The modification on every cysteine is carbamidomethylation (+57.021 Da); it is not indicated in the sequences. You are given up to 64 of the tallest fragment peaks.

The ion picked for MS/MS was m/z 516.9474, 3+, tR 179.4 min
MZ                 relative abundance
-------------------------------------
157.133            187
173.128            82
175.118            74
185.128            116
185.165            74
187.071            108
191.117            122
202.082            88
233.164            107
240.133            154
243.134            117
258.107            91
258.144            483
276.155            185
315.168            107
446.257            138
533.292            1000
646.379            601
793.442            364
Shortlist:
  ALNSLGEAFLSGIEK	highly likely
Mods: none | Chemical formula: C69H113N17O23 | Calculated monoisotopic mass: 1547.8195 Da | Error: +0.5 ppm | Matched intensity: 85% | Bond coverage: 6 of 14 | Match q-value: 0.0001 | Source protein: Glycine--tRNA ligase beta subunit (glyS, Q9I7B8) | Taxon: Pseudomonas aeruginosa | Residues the ladder does not order: A1-L2, N3-A8, G12-I13, E14-K15
Matched peaks:
157.133 a2
185.128 b2
187.071 internal GE
202.082 internal NS
243.134 internal IE
258.107 internal GEA
258.144 y2-18
276.155 y2
315.168 internal LNS
446.257 y4
533.292 y5
646.379 y6
793.442 y7

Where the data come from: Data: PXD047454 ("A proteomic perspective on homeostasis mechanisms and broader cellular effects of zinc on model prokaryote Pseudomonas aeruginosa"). Derived from Pseudomonas aeruginosa PAO1. Recorded for this sample: material: cells; medium: M9 minimal medium; time: 16 h (mid-log phase). The sample was digested using trypsin. Instrument: Q Exactive.